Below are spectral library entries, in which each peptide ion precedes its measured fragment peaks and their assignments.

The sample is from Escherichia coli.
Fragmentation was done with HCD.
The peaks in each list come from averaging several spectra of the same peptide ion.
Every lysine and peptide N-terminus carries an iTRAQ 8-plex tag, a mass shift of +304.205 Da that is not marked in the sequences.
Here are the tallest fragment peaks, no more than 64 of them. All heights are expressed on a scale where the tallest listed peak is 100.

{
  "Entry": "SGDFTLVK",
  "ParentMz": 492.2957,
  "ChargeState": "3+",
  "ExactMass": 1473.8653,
  "mz": [110.072,129.103,130.087,136.076,139.087,141.103,142.040,143.100,143.110,145.101,145.110,147.108,149.117,153.109,163.098,163.112,165.118,166.102,170.101,175.081,185.166,187.127,187.145,188.111,201.184,203.184,205.191,215.122,219.194,221.195,223.202,231.113,233.132,251.143,259.094,261.101,305.211,323.220,362.233,374.233,376.250,383.704,392.243,397.704,406.708,436.250,445.272,449.264,451.317,463.283,550.387,558.359,564.293,576.371,593.395,594.391,663.474,683.368,711.362,722.474,768.386,794.399,812.409,925.497],
  "abundance": [12,10,8,6,6,16,13,11,5,14,6,17,7,9,7,7,8,11,5,8,7,6,8,18,43,8,12,11,36,7,9,5,10,13,26,100,18,7,5,6,22,5,10,7,5,6,21,5,75,13,39,6,64,5,6,4,7,6,20,19,8,29,21,5],
  "annotation": ["","","","","","","","","","","","","","","","","","","","","","","","","","","","","","","","","","","","","tag ion","","","","","","b1","","","","","b2","y1","","y2","","b3","","","","y3","a4","b4","","","b5-18","b5","b6"]
}
Confidence in the match: 99%

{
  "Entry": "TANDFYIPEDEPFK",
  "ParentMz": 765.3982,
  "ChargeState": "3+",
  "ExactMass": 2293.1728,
  "mz": [101.072,102.056,110.073,130.066,136.077,139.088,141.094,141.104,143.101,145.101,145.111,147.110,149.118,159.093,161.112,163.099,163.113,166.103,169.099,175.121,197.130,199.109,201.185,203.185,205.192,219.195,221.196,223.203,227.105,255.088,257.095,259.095,261.102,265.703,274.189,279.701,286.142,297.159,305.211,323.223,329.235,342.132,406.261,422.268,440.282,451.320,471.174,482.266,491.278,558.393,657.463,695.443,701.401,706.370,719.390,843.530,853.439,953.494,988.510,1016.503,1084.667,1110.635,1165.612,1224.635],
  "abundance": [25,12,45,11,100,16,11,24,20,26,11,23,14,38,11,12,14,22,13,30,13,24,55,18,19,51,16,16,19,57,32,47,11,22,16,10,10,23,26,25,13,28,10,44,13,53,13,21,11,22,11,36,12,46,15,65,41,16,15,36,16,76,16,11],
  "annotation": ["","E immonium","","","Y immonium","","","","","","","","","","","","","","","","","","","","","","","","","","","","","","","","","","tag ion","","","int. PED","b1","","","y1","int. PEDE","","","","","y3","","b4","","","b5","","a6","b6","","","y7",""]
}
Confidence in the match: 99%

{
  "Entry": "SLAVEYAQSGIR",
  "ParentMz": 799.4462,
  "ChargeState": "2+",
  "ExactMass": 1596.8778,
  "mz": [101.072,101.088,110.072,132.069,136.063,136.077,139.087,141.094,141.103,143.101,145.101,145.110,147.109,149.117,155.082,157.098,157.110,158.082,158.094,159.105,160.089,161.111,162.096,163.099,163.112,165.119,166.103,175.120,187.091,188.148,201.184,203.185,205.123,205.192,219.194,221.195,223.202,259.095,259.148,261.101,305.212,323.181,323.221,374.235,376.247,392.244,415.233,418.295,451.318,487.317,505.332,576.370,743.427,794.416,801.403,923.459,1022.539,1093.574,1206.638,1293.688,1380.703,1451.765,1455.778,1457.789],
  "abundance": [17,5,58,5,4,25,19,11,22,25,45,19,23,14,5,24,7,15,13,11,18,24,23,59,36,22,95,84,6,5,100,31,39,28,60,18,28,36,6,14,25,5,51,25,5,26,5,12,27,5,13,21,4,20,24,13,11,24,17,54,5,6,15,7],
  "annotation": ["Q immonium","","","","","Y immonium","","","","","","","","","","","y1-18","","y1-17","","","","","","","","","y1","","","","","","","","","","","","","tag ion","","","","","b1","y4-17","","","b2-18","b2","b3","","y7","","y8","y9","y10","y11","b10-17","","","",""]
}
Confidence in the match: 99%